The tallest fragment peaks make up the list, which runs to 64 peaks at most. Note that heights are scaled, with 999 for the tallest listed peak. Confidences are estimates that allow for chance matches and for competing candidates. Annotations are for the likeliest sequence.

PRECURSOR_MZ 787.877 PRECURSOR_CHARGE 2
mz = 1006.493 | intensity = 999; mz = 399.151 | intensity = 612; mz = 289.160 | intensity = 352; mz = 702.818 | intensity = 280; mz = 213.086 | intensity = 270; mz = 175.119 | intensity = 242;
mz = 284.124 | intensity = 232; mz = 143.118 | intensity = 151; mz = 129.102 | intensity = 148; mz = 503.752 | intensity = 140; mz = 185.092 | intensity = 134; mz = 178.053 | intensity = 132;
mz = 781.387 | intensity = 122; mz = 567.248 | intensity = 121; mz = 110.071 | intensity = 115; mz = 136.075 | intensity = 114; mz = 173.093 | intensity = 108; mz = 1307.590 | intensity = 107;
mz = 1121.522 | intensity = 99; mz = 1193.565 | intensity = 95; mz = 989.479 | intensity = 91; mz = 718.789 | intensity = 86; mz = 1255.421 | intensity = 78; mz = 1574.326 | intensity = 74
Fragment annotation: 175.119 -> y1 +R | 289.160 -> y2 +N | 567.248 -> y4 +YD | 781.387 -> y6 +TL | 1006.493 -> y8 +PQ | 503.752 -> y8^2 | 1121.522 -> y9 +D | 1307.590 -> y11 +DA | 702.818 -> y12^2 +P | 989.479 -> y8-NH3 | 143.118 -> a2 | 185.092 -> internal PD-CO | 213.086 -> internal PD | 284.124 -> internal APD | 399.151 -> internal PDAD | 136.075 -> immonium Y
Best match: VAPDADPQTLYDNR
Conf.: firm, 99%
Competing matches: -
Theoretical neutral mass: 1573.7372 Da
Intensity explained: 83%
Bonds covered: 8 of 13
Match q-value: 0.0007
Residues whose order the peaks leave open: V1-A2, D4-A5, P7-Q8, T9-L10, Y11-D12

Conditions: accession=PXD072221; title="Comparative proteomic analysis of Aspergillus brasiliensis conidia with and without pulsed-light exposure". Species: Aspergillus brasiliensis CBS 101740. Conditions of this sample: strain: CBS 101740; material: conidia; treatment: untreated control; dose: 0 J/cm2. Digest: trypsin. Instrument | Q Exactive HF.